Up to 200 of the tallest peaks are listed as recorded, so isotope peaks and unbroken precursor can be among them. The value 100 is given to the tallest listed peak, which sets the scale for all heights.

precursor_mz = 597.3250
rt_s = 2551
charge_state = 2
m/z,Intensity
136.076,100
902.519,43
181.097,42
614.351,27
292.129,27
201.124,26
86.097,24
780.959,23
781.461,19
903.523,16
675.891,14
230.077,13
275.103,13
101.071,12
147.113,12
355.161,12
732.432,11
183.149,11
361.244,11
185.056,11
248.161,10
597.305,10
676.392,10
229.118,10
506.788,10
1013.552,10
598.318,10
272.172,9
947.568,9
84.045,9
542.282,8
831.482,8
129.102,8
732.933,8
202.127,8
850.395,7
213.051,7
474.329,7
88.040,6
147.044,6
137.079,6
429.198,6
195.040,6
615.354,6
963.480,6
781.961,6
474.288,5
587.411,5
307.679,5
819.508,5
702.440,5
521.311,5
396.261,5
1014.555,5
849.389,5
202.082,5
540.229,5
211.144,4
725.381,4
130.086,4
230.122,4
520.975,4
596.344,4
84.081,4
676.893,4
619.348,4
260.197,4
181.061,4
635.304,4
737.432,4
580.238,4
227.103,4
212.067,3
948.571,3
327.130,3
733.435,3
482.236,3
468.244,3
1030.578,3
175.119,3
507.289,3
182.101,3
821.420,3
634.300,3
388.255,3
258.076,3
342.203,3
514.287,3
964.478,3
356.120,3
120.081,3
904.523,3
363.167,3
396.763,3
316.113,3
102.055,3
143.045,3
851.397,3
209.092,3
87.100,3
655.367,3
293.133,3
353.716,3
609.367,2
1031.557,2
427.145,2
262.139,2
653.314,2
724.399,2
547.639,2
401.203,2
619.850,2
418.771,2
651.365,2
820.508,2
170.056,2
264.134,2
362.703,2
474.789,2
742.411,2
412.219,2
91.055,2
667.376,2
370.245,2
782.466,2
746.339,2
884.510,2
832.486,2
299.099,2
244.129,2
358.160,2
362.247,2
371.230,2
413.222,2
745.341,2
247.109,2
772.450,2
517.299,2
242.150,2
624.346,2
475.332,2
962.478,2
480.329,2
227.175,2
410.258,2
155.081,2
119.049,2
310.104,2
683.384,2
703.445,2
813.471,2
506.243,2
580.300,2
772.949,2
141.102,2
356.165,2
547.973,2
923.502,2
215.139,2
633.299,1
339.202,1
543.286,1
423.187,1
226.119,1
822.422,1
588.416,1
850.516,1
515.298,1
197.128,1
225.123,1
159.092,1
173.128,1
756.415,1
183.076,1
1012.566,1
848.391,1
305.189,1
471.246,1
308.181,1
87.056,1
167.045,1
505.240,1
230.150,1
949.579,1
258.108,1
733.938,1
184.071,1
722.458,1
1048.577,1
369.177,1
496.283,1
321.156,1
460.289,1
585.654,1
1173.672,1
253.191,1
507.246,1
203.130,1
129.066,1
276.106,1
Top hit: YQAEDLLLTK (0.99)
Intensity explained: 39%
Protein's organism: Synechocystis sp.
Measured neutral mass: 1192.635 Da
Order not shown by the fragments: none
Explained peaks:
| m/z | ion |
|---|---|
| 136.076 | immonium Y |
| 902.519 | y8 |
| 292.129 | b2 |
| 86.097 | immonium L/I |
| 903.523 | y8 isotope |
| 275.103 | b2-NH3 |
| 101.071 | immonium Q |
| 147.113 | y1 |
| 361.244 | y3 |
| 248.161 | y2 |
| 506.788 | y9-H2O++ |
| 1013.552 | y9-NH3 |
| 84.045 | immonium E-H2O |
| 831.482 | y7 |
| 129.102 | y1-H2O |
| 474.329 | y4 |
| 88.040 | immonium D |
| 137.079 | immonium Y isotope |
| 429.198 | int. AEDL |
| 587.411 | y5 |
| 702.440 | y6 |
| 1014.555 | y9-NH3 isotope |
| 130.086 | y1-NH3 |
| 84.081 | immonium K-NH3 |
| 1030.578 | y9 |
| 507.289 | y9-H2O++ isotope |
| 342.203 | int. DLL |
| 904.523 | y8 2nd isotope |
| 363.167 | b3 |
| 316.113 | int. AED |
| 102.055 | immonium E |
| 87.100 | immonium L/I isotope |
| 293.133 | b2 isotope |
| 264.134 | a2 |
| 884.510 | y8-H2O |
| 832.486 | y7 isotope |
| 358.160 | int. EDL |
| 362.247 | y3 isotope |
| 475.332 | y4 isotope |
| 703.445 | y6 isotope |
| 813.471 | y7-H2O |
| 588.416 | y5 isotope |
| 1012.566 | y9-H2O |
| 471.246 | int. EDLL |
| 230.150 | y2-H2O |
| 276.106 | b2-NH3 isotope |
Another precursor seems to contribute: DNPLLREPLQPEQIK, 3+, precursor 597.33. Ions: b2 230.077, y2 260.197, b3 327.130, y3 388.255, y4 517.299, y5 614.351, y6 742.411, b9 1048.577

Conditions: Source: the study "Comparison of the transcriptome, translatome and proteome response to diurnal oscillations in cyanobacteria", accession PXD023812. Sample from Synechocystis sp. PCC 6803 substr. GT-I. Experimental condition: strain: PCC 6803 substrain GT-I; material: cells; medium: BG-11; setting: turbidostat photobioreactor, artificial day-night light regime, 7% CO2. The protease used was trypsin. Fragment spectra were generated by HCD and measured on Q Exactive HF.